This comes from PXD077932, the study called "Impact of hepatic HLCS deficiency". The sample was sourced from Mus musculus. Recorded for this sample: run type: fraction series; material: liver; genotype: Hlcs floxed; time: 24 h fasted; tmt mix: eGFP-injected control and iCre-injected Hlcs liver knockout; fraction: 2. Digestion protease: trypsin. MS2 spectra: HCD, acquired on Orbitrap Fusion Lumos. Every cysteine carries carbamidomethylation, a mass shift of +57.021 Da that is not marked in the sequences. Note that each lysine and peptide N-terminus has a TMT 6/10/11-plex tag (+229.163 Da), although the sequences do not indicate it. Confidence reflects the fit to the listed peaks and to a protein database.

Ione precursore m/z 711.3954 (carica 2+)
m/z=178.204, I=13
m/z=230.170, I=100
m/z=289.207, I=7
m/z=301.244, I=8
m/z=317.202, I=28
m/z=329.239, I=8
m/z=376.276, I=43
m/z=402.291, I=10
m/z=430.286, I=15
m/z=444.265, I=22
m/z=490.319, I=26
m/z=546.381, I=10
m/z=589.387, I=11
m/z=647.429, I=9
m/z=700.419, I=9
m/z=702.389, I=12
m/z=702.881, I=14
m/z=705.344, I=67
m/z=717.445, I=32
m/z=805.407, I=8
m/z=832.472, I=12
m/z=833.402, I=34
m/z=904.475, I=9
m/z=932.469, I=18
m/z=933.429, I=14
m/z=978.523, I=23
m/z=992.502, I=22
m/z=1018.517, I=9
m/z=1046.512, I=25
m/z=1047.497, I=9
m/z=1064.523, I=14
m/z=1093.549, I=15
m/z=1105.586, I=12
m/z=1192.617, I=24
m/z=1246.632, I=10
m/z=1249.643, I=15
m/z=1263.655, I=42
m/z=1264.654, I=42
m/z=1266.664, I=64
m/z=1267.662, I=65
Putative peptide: VDGNCTGIK - 95%
Modifications: only the fixed ones
Mass error: +0.9 ppm
Bond coverage: 6 of 8
Order taken from the database: G3-C5
Annotation: 230.170 = whole tag, 301.244 = a1+, 329.239 = b1+, 376.276 = y1+, 444.265 = b2+, 546.381 = y3+, 647.429 = y4+, 702.389 = precursor-H2O++, 702.881 = precursor-NH3++, 904.475 = y6-NH3+, 933.429 = b7+, 978.523 = y7+, 1018.517 = a8+, 1046.512 = b8+, 1093.549 = y8+
Likely also present: SICDQVNK, charge 2, m/z 711.39; its peaks: 430.286 = b2+, 490.319 = y2+, 589.387 = y3+, 705.344 = b4+, 717.445 = y4+, 832.472 = y5+, 833.402 = b5+, 932.469 = b6+, 992.502 = y6+, 1105.586 = y7+